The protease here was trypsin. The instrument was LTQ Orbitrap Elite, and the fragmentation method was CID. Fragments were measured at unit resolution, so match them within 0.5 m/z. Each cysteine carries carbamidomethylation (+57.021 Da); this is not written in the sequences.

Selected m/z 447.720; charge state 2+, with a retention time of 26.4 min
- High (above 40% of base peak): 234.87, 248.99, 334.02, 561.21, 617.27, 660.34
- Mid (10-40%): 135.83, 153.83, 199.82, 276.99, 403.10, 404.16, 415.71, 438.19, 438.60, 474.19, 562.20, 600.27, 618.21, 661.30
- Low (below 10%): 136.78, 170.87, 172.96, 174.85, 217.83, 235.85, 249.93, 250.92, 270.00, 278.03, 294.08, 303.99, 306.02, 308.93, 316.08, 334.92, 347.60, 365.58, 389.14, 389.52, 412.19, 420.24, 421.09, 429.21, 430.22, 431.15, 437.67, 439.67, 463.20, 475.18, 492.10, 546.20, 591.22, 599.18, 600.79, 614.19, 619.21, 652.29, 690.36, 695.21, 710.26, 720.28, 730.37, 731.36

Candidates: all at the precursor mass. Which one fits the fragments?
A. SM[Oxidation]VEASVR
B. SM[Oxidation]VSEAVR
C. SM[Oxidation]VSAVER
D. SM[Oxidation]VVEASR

The peptide is SM[Oxidation]VSAVER (C). b and y ions that find a matching peak: 8 for A, 9 for B, 13 for C and 8 for D.

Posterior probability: 99%
Fragment assignments: 234.87 is b2; 303.99 is y2; 306.02 is a3; 316.08 is b3-H2O; 334.02 is b3; 403.10 is y3; 421.09 is b4; 438.60 is precursor-H2O++; 474.19 is y4; 475.18 is y4 isotope; 492.10 is b5; 561.21 is y5; 562.20 is y5 isotope; 591.22 is b6; 660.34 is y6; 661.30 is y6 isotope; 720.28 is b7